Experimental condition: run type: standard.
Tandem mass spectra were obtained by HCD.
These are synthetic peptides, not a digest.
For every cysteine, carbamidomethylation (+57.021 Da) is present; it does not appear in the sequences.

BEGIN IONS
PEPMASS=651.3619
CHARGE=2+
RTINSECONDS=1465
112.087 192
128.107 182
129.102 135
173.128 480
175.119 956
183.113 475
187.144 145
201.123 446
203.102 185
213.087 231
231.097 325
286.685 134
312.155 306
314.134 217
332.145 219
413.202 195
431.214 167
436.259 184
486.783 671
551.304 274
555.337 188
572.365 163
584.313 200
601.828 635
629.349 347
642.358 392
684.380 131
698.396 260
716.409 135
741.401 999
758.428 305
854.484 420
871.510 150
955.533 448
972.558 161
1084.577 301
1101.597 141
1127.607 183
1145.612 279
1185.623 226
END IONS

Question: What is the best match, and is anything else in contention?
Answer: VTETLGEQLRR
Probability correct: 99%

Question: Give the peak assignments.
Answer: {"112.087": "imm R-NH3", "173.128": "a2", "175.119": "y1", "183.113": "b2-H2O", "201.123": "b2", "203.102": "internal TE-CO", "213.087": "internal TE-H2O", "231.097": "internal TE", "312.155": "b3-H2O", "314.134": "internal TET-H2O", "332.145": "internal TET", "413.202": "b4-H2O", "431.214": "b4", "436.259": "y7++", "486.783": "y8++", "551.304": "y9++", "555.337": "y4-NH3", "572.365": "y4", "601.828": "y10++", "642.358": "p-H2O++", "684.380": "y5-NH3", "741.401": "y6-NH3", "758.428": "y6", "854.484": "y7-NH3", "871.510": "y7", "955.533": "y8-NH3", "972.558": "y8", "1084.577": "y9-NH3", "1101.597": "y9", "1127.607": "b10", "1185.623": "y10-NH3"}

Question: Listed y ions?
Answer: y1, y4, y6, y7, y8, y9 and y10.

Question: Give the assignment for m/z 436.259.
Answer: The peak at m/z 436.259 comes from y7++, that is, the last 7 residues (LGEQLRR), charge 2+.

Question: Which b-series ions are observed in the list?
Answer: b2, b4 and b10.